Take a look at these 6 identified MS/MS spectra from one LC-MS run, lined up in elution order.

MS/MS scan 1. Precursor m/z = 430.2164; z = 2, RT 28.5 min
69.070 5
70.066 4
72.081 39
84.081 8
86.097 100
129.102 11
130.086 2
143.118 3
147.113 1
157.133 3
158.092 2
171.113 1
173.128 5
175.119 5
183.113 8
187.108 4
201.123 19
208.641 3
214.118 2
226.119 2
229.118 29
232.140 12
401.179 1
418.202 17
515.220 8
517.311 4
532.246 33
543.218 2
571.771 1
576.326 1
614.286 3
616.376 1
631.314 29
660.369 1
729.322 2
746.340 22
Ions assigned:
imm. V: 72.08
imm. L/I: 86.10
y1-17: 158.09
y1: 175.12
a2: 201.12
int VN: 214.12
b2: 229.12
y2: 232.14
y4-17: 401.18
y4: 418.20
y5-17: 515.22
y5: 532.25
y6-17: 614.29
y6: 631.31
y7: 746.34
Peptide candidates:
  IDVNGEGR	0.99
Mods: none; Matched intensity: 82%; Bonds covered: 6 of 7; Residues whose order the peaks leave open: G5-E6

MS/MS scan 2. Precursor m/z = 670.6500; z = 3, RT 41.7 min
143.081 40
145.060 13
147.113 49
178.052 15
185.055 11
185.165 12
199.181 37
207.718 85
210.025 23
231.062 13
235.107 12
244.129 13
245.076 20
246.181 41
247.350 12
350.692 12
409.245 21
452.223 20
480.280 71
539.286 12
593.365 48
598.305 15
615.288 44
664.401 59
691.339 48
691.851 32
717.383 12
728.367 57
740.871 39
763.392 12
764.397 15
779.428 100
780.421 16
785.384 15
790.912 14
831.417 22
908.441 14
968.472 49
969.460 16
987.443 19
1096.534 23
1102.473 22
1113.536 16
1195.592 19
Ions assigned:
b2: 145.06
y1: 147.11
int DD: 231.06
int AY: 235.11
b3: 244.13
int DE: 245.08
y2: 246.18
y3: 409.25
b5: 452.22
y4: 480.28
y5: 593.37
b6: 615.29
y6: 664.40
b7: 728.37
y7: 779.43
b10: 987.44
b11: 1102.47
Peptide candidates:
  SGVAHYLGSDDEDAIAYVK	0.90
Mods: none; Matched intensity: 49%; Bonds covered: 14 of 18; Residues whose order the peaks leave open: S1-G2, A4-H5, G8-D10

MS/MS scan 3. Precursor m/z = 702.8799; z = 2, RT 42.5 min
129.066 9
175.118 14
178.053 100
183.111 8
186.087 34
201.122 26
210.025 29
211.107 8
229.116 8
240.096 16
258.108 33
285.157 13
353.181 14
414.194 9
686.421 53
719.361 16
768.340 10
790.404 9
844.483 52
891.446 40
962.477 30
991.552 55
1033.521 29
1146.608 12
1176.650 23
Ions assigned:
y1: 175.12
a2: 201.12
b2-18: 211.11
b2: 229.12
int VGQ: 285.16
b4: 414.19
y6: 686.42
y8: 844.48
y9: 991.55
y11: 1176.65
Peptide candidates:
  EVGQFGTPSLITR	0.90
Mods: none; Matched intensity: 40%; Bonds covered: 5 of 12; Residues whose order the peaks leave open: E1-V2, G3-Q4, G6-T7, P8-T12
Probably mixed in: EQIAATASISAADR (2+, m/z 702.36): b2 258.11, y7 719.36, y8 790.40, y9 891.45, y11 1033.52, y12 1146.61

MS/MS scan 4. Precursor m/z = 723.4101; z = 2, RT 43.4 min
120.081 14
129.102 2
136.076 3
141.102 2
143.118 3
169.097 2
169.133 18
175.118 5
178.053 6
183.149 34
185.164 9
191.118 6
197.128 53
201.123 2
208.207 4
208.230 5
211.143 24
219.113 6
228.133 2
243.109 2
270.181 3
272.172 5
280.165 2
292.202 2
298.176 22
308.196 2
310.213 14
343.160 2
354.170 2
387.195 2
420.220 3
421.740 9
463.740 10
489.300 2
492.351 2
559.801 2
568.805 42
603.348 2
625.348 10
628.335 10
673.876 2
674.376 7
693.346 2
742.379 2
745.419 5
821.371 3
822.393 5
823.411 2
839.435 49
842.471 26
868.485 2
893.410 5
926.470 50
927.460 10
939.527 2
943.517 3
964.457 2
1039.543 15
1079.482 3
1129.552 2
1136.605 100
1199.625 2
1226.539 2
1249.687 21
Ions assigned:
a2: 169.13
y1: 175.12
int PL-28: 183.15
b2: 197.13
int IS: 201.12
int PL: 211.14
int NL: 228.13
int PIS-18: 280.17
b3-18: 292.20
int PIS: 298.18
int PLP: 308.20
b3: 310.21
y7^2: 420.22
y8^2: 463.74
y10-18^2: 559.80
y10^2: 568.81
y11^2: 625.35
y5: 628.34
y12^2: 673.88
y6: 742.38
y7: 839.44
y8: 926.47
y9: 1039.54
y10: 1136.61
y11: 1249.69
Peptide candidates:
  VPLPISPNPENLR	0.99
Mods: none; Matched intensity: 74%; Bonds covered: 9 of 12; Residues whose order the peaks leave open: P9-L12
Probably mixed in: LVGANLGSVGAVDATPAANTQIK (3+, m/z 723.06): b3 270.18, y4 489.30, y5 603.35, y7 745.42, y8 842.47, b10 868.49, b11 939.53, y9 943.52

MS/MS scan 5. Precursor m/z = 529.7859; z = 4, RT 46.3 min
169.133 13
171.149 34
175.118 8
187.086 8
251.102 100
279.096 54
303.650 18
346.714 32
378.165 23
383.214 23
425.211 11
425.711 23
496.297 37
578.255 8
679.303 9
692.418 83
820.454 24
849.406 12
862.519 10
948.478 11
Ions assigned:
y1: 175.12
a2: 251.10
b2: 279.10
y6^2: 346.71
b3: 378.17
y3: 383.21
y4: 496.30
int PDDLH: 578.26
int PDDLHT: 679.30
y6: 692.42
y15^2: 820.45
y8: 862.52
Peptide candidates:
  DYVVPDDLHTVAVPVLAHR	0.90
Mods: none; Matched intensity: 76%; Bonds covered: 8 of 18; Residues whose order the peaks leave open: D1-Y2, P5-V11, A12-V13, P14-V15, A17-H18

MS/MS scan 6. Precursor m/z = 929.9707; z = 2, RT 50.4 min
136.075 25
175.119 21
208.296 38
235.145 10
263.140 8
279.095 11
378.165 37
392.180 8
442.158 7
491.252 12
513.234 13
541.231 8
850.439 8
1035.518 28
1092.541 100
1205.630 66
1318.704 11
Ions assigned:
imm. Y: 136.08
y1: 175.12
a2: 235.15
b2: 263.14
int YD: 279.10
b3: 378.17
int DYI: 392.18
int YDY: 442.16
a4: 513.23
b4: 541.23
y7: 850.44
y9: 1035.52
y10: 1092.54
y11: 1205.63
y12: 1318.70
Peptide candidates:
  VYDYILGGQLNYAVDR	0.99
Mods: none; Matched intensity: 88%; Bonds covered: 8 of 15; Residues whose order the peaks leave open: V1-Y2, G8-Q9, L10-D15

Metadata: The sample material stems from Amycolatopsis mediterranei S699. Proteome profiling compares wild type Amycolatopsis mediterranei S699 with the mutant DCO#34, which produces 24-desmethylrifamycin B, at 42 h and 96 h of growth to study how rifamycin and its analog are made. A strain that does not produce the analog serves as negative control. Conditions of this sample: material: cells. Protease used: trypsin. Acquired on Q Exactive.